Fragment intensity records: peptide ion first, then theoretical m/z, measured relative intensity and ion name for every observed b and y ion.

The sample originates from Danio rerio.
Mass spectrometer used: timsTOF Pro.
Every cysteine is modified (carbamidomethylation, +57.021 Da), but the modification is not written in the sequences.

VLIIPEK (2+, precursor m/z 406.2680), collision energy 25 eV
    276.155 619 [y2]
    373.208 999 [y3]
    486.292 420 [y4]
    599.376 130 [y5]
    712.460 120 [y6]

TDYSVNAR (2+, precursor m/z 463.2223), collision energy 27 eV
    217.082 34 [b2]
    246.156 53 [y2]
    360.199 64 [y3]
    380.145 9 [b3]
    459.267 160 [y4]
    467.177 43 [b4]
    546.299 999 [y5]
    709.363 565 [y6]
    824.390 166 [y7]

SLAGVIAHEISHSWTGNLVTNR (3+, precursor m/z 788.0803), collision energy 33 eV
    201.123 999 [b2]
    329.182 793 [b4]
    428.250 317 [b5]
    541.334 634 [b6]
    608.328 793 [b12++]
    642.826 428 [y11++]
    651.844 793 [b13++]
    686.342 634 [y12++]
    716.405 317 [y6]
    773.426 159 [y7]
    795.407 396 [b15++]
    874.474 460 [y8]
    875.935 380 [y15++]
    878.473 365 [b9]
    911.453 666 [y16++]
    967.995 824 [y17++]
    991.557 745 [b10]
    1017.529 714 [y18++]
    1046.040 190 [y19++]
    1060.553 491 [y9]
    1081.559 983 [y20++]
    1147.585 143 [y10]

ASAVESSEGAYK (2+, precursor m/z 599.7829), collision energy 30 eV
    230.114 140 [b3]
    310.176 107 [y2]
    329.182 849 [b4]
    381.213 601 [y3]
    438.235 419 [y4]
    458.225 140 [b5]
    567.277 709 [y5]
    632.289 473 [b7]
    654.309 494 [y6]
    741.341 97 [y7]
    761.331 269 [b8]
    870.384 999 [y8]
    889.390 258 [b10]
    969.452 398 [y9]
    1040.490 107 [y10]
    1127.521 118 [y11]

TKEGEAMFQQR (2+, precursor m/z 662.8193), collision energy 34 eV
    230.150 109 [b2]
    303.178 999 [y2]
    359.193 627 [b3]
    416.214 309 [b4]
    431.236 336 [y3]
    545.257 472 [b5]
    578.305 763 [y4]
    616.294 318 [b6]
    709.345 363 [y5]
    747.334 327 [b7]
    780.382 527 [y6]
    894.403 254 [b8]
    909.425 463 [y7]
    966.446 708 [y8]
    1095.489 372 [y9]
    1150.520 91 [b10]

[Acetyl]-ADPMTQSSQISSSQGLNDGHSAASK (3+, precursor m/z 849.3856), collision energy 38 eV
    234.145 370 [y2]
    305.182 559 [y3]
    326.135 450 [b3]
    329.169 440 [y7++]
    376.219 440 [y4]
    443.704 500 [y9++]
    457.175 270 [b4]
    463.251 400 [y5]
    500.246 559 [y10++]
    528.757 90 [y11++]
    558.223 999 [b5]
    592.786 260 [y12++]
    636.302 340 [y13++]
    657.331 649 [y7]
    679.818 559 [y14++]
    686.281 739 [b6]
    723.334 649 [y15++]
    772.358 330 [y8]
    773.313 370 [b7]
    779.876 270 [y16++]
    843.906 480 [y17++]
    860.345 100 [b8]
    886.401 190 [y9]
    887.422 390 [y18++]
    930.938 490 [y19++]
    994.967 400 [y20++]
    999.485 190 [y10]
    1045.491 500 [y21++]
    1056.507 210 [y11]
    1101.488 200 [b10]
    1111.011 260 [y22++]
    1159.537 390 [y23++]
    1184.565 200 [y12]
    1358.630 90 [y14]
    1445.661 460 [y15]

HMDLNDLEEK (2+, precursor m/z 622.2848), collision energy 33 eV
    269.107 392 [b2]
    276.155 975 [y2]
    384.134 701 [b3]
    405.198 297 [y3]
    497.218 452 [b4]
    518.282 416 [y4]
    611.261 500 [b5]
    633.309 178 [y5]
    726.288 999 [b6]
    747.352 488 [y6]
    839.372 511 [b7]
    860.436 119 [y7]
    968.414 666 [b8]
    975.463 571 [y8]
    1106.503 369 [y9]

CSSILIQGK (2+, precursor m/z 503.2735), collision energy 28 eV
    248.070 424 [b2]
    332.193 469 [y3]
    335.102 548 [b3]
    445.277 999 [y4]
    448.186 80 [b4]
    558.361 928 [y5]
    561.270 88 [b5]
    671.445 460 [y6]
    758.477 610 [y7]
    845.509 654 [y8]

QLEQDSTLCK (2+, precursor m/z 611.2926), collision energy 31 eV
    307.143 141 [y2]
    371.193 999 [b3]
    420.228 500 [y3]
    499.251 684 [b4]
    521.275 261 [y4]
    608.307 640 [y5]
    723.334 456 [y6]
    851.393 576 [y7]
    915.442 195 [b8]
    980.435 217 [y8]

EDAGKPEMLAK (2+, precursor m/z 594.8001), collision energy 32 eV
    218.150 73 [y2]
    245.077 246 [b2]
    316.114 486 [b3]
    331.234 646 [y3]
    373.135 420 [b4]
    462.274 786 [y4]
    501.230 233 [b5]
    591.317 273 [y5]
    598.283 193 [b6]
    688.370 999 [y6]
    727.326 107 [b7]
    816.465 60 [y7]
    858.366 433 [b8]
    873.486 253 [y8]
    944.523 320 [y9]
    971.450 320 [b9]
    1042.487 60 [b10]
    1059.550 446 [y10]

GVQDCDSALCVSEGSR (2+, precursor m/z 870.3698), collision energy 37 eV
    285.156 224 [b3]
    319.172 924 [y3]
    400.183 588 [b4]
    448.215 252 [y4]
    535.247 859 [y5]
    560.213 243 [b5]
    634.315 999 [y6]
    675.240 215 [b6]
    762.272 280 [b7]
    794.346 486 [y7]
    833.309 327 [b8]
    907.430 205 [y8]
    946.393 299 [b9]
    978.467 401 [y9]
    1065.499 121 [y10]
    1455.584 318 [y13]

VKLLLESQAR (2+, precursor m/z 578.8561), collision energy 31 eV
    228.171 77 [b2]
    246.156 102 [y2]
    341.255 149 [b3]
    454.339 140 [b4]
    461.247 140 [y4]
    567.423 58 [b5]
    590.289 322 [y5]
    696.465 99 [b6]
    703.373 677 [y6]
    816.457 999 [y7]
    911.556 61 [b8]
    929.541 380 [y8]
    1057.636 138 [y9]

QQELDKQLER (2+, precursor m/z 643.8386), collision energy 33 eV
    257.124 648 [b2]
    304.162 824 [y2]
    386.167 245 [b3]
    417.246 403 [y3]
    499.251 596 [b4]
    545.304 438 [y4]
    614.278 386 [b5]
    673.399 999 [y5]
    742.373 736 [b6]
    788.426 719 [y6]
    870.432 543 [b7]
    901.510 175 [y7]
    1030.553 403 [y8]